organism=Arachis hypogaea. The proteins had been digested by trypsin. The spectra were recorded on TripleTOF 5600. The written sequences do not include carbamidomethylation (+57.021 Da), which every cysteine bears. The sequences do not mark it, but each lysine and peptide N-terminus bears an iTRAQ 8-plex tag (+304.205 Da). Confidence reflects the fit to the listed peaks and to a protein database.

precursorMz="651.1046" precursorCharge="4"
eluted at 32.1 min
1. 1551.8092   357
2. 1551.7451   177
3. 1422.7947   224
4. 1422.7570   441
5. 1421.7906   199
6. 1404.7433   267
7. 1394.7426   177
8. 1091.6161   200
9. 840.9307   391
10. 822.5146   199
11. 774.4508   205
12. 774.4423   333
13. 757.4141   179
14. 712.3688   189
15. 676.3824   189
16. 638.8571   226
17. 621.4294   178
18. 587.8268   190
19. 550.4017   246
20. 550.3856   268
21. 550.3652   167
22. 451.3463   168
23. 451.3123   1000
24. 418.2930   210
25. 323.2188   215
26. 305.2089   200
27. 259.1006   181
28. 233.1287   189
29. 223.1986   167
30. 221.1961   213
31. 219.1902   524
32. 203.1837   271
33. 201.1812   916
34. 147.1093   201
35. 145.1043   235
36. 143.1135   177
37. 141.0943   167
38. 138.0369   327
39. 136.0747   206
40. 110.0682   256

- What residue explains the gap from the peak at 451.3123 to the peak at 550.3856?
  The interval measures 99.0733 and matches valine (V), residue mass 99.0684.

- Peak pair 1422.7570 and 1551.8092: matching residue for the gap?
  Here the gap is 129.0522, a match for glutamate (E) with its residue mass of 129.0426.

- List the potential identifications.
  TRPDIFGTTEEEVSNAVK - 99%

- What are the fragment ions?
  451.3123 is y1 | 550.3856 is y2 | 587.8268 is b8-H2O++ | 621.4294 is y3 | 638.8571 is b9-NH3++ | 757.4141 is b4-NH3 | 774.4423 is b4 | 822.5146 is y5 | 840.9307 is b12++ | 1091.6161 is b7 | 1404.7433 is b10-H2O | 1422.7570 is b10 | 1551.8092 is b11

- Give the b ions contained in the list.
  b4, b7, b10, b11 and b12.

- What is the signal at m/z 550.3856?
  The identity of the m/z 550.3856 peak is y2: the last 2 residues (VK), charge 1+.

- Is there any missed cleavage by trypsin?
  Zero.

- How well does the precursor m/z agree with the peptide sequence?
  m/z calculated: 651.1050. Resulting error: -0.5 ppm.